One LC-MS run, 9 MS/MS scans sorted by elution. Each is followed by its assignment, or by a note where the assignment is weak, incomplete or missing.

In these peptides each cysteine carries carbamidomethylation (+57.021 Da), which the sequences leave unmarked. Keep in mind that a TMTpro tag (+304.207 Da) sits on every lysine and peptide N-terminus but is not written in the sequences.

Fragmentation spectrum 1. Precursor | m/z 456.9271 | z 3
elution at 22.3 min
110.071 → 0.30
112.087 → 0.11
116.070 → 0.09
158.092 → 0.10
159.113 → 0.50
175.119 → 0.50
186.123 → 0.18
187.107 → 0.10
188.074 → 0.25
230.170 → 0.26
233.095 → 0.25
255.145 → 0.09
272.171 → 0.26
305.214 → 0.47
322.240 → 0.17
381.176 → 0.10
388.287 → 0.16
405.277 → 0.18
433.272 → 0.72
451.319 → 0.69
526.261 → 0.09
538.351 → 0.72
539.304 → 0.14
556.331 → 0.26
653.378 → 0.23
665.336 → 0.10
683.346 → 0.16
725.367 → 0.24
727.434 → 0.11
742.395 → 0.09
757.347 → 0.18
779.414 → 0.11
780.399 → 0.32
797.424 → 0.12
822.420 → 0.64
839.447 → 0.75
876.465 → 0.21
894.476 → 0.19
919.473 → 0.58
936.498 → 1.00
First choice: QPPGEQRPR
Certainty: 98%
Modified residues: only the fixed ones | Backbone bonds with an ion: 6 of 8
Identified fragments: y8+ at 936.498; y7+ at 839.447; b1+ at 433.272; y7-NH3+ at 822.420; y8-NH3+ at 919.473; y1+ at 175.119; whole tag at 305.214; y4+ at 556.331; y2+ at 272.171; y6-NH3+ at 725.367; a1+ at 405.277; y4-NH3+ at 539.304; immonium R-NH3 at 112.087; internal PPGEQR at 665.336; y1-NH3+ at 158.092; internal PPGE at 381.176; y6+ at 742.395; y2-NH3+ at 255.145

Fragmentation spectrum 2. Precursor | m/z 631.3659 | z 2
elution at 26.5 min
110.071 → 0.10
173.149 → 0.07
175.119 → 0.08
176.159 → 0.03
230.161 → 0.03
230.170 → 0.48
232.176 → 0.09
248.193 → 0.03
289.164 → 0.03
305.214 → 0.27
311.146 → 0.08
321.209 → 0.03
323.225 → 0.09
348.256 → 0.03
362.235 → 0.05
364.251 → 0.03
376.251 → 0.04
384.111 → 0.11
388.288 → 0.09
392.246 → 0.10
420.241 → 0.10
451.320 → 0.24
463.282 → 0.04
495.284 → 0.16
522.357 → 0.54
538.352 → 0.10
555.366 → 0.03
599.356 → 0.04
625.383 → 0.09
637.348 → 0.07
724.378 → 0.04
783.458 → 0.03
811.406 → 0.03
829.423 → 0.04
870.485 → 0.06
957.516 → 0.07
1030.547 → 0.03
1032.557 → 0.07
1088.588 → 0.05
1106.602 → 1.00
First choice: SSGTSSK
Certainty: 70%
Close rivals: other - 30%
Identified fragments: whole tag at 305.214; y1+ at 451.320; y2+ at 538.352; b1+ at 392.246; y3+ at 625.383; b4+ at 637.348; y6+ at 870.485; b5+ at 724.378; a1+ at 364.251; b6+ at 811.406; y5+ at 783.458

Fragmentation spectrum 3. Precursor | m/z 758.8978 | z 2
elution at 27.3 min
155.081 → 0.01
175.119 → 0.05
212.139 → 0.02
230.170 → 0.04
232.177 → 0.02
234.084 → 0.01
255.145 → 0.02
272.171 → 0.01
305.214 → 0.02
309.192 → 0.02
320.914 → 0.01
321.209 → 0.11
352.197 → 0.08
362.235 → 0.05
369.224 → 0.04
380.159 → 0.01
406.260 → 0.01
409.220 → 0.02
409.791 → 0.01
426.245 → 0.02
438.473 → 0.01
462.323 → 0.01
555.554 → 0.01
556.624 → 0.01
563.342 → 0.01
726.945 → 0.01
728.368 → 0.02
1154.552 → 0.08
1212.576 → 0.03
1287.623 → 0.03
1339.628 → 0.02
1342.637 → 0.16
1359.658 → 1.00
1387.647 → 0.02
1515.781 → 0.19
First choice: no reliable match

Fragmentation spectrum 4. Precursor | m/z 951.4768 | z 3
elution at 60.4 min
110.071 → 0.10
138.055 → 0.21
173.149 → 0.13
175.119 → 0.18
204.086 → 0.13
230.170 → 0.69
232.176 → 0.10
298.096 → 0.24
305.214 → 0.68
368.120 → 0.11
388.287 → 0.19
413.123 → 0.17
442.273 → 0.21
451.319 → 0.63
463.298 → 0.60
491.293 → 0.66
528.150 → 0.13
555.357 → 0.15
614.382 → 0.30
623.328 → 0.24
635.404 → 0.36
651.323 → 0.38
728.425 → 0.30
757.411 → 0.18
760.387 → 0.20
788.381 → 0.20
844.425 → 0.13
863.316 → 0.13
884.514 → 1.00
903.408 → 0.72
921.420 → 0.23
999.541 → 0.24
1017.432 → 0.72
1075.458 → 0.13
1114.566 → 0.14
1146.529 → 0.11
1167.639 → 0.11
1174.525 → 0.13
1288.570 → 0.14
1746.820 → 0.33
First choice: no confident match

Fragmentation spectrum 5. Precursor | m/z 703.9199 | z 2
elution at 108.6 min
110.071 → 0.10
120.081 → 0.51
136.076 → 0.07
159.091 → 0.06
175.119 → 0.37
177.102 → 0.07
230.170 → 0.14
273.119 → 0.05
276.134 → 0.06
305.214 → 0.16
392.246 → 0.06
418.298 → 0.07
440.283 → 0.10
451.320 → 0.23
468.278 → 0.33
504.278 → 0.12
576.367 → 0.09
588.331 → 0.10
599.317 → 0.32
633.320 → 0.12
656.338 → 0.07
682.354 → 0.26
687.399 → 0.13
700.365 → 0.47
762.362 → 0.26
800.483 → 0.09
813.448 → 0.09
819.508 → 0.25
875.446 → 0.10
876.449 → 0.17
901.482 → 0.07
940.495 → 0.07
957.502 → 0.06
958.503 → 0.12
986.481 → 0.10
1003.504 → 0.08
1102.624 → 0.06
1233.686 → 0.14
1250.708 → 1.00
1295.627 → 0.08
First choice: no reliable match
A peptide near this m/z would explain some peaks: YMTISGFQIEETIDR, 3+, precursor 703.03. Ions: y1+ at 175.119; y4+ at 504.278; b2+ at 599.317; y5+ at 633.320; b3+ at 700.365; y6+ at 762.362; b4+ at 813.448; y7+ at 875.446; b6+ at 957.502; y8+ at 1003.504

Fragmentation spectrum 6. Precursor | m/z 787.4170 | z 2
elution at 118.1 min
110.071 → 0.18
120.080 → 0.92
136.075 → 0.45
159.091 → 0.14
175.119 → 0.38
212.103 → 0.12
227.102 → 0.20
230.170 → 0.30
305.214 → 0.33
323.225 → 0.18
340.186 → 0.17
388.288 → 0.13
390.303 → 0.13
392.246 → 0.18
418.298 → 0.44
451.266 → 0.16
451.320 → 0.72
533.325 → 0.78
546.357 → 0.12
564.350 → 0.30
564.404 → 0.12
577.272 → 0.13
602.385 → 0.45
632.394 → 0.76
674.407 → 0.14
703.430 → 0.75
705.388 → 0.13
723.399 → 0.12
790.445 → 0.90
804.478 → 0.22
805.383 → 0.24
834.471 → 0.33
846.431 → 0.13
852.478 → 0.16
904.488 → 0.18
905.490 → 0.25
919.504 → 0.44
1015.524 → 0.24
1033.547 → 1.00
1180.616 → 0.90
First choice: none found

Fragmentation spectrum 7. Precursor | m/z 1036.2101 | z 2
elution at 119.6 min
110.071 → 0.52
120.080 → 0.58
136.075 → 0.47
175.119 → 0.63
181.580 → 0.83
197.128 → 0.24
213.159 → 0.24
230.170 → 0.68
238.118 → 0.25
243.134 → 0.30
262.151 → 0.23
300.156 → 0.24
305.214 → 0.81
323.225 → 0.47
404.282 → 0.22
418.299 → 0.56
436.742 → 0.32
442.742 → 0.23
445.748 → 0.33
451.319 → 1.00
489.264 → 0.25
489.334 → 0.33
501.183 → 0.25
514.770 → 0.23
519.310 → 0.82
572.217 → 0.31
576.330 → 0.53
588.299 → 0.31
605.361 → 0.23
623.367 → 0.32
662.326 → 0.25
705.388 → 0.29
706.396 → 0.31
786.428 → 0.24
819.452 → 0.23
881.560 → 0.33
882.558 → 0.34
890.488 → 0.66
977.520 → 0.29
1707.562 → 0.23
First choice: unassigned

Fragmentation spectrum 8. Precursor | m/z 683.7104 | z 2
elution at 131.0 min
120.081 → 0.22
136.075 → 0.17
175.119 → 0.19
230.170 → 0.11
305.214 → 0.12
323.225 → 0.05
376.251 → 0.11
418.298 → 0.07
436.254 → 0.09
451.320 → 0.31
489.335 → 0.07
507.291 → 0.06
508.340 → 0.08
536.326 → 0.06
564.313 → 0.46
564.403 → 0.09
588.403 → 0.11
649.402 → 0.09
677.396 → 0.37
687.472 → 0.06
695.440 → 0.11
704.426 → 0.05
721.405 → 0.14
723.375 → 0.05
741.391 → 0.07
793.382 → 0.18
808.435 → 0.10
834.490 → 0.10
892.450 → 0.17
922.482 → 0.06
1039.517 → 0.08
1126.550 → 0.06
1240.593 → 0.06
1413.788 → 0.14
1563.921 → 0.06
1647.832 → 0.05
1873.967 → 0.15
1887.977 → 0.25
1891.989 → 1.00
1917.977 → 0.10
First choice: unknown

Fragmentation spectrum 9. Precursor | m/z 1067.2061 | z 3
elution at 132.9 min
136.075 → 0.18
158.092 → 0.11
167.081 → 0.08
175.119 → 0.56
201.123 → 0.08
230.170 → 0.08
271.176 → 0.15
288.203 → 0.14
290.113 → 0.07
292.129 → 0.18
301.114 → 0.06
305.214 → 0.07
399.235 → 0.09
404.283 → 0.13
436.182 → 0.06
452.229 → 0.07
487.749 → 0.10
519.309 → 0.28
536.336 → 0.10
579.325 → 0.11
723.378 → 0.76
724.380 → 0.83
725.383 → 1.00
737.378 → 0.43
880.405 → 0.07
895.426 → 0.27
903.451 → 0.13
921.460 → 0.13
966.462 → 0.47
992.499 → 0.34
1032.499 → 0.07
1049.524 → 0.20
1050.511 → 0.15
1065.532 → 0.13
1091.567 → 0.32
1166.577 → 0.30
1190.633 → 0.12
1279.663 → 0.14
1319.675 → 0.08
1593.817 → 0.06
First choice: unassigned

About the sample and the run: Sample source (organism): Mus musculus. Sample conditions: material: chondrocytes; extract: total protein (unenriched); fraction: 05. The proteins had been digested by trypsin. MS instrument: Orbitrap Fusion Lumos.